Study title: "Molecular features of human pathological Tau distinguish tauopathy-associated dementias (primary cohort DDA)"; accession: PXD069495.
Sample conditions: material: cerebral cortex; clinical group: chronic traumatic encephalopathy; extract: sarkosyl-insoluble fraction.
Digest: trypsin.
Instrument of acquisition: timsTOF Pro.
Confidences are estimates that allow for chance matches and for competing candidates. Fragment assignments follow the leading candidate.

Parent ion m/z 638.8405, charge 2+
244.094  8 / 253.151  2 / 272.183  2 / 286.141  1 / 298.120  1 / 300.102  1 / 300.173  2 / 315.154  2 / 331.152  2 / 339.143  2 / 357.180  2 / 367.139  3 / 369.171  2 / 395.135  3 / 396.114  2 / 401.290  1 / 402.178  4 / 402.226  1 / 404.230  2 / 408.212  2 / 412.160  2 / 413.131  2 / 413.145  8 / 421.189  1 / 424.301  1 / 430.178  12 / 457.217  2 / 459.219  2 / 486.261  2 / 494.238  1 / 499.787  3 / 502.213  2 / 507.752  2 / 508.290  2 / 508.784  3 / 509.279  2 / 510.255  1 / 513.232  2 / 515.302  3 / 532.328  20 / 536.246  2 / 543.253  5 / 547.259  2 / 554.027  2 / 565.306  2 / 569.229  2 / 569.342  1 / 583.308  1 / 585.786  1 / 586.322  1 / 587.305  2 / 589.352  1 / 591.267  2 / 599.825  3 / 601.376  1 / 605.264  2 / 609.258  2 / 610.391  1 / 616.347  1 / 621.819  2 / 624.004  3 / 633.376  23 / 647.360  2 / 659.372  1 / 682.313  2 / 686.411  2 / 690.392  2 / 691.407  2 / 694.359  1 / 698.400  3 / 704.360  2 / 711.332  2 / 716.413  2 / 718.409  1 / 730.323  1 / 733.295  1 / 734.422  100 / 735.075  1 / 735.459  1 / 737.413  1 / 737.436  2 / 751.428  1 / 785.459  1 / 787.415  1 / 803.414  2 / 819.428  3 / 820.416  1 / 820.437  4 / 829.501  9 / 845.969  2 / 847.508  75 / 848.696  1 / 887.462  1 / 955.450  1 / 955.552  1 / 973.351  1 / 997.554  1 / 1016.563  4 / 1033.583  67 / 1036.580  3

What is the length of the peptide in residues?
The peptide is 10 residues long.

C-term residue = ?
Residue: arginine (R).

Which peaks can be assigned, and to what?
- b2, 244.094
- internal WL, 300.173
- y3, 401.290
- a3, 402.178
- b3-H2O, 412.160
- b3-NH3, 413.145
- b3, 430.178
- y8-H2O++, 508.290
- y8-NH3++, 508.784
- y4-NH3, 515.302
- y4, 532.328
- b4, 543.253
- y5-NH3, 616.347
- y5, 633.376
- y6-H2O, 716.413
- y6, 734.422
- y7-H2O, 829.501
- y7, 847.508
- y8-NH3, 1016.563
- y8, 1033.583

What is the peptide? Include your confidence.
DQWLTTMLLR
Estimated probability: 0.99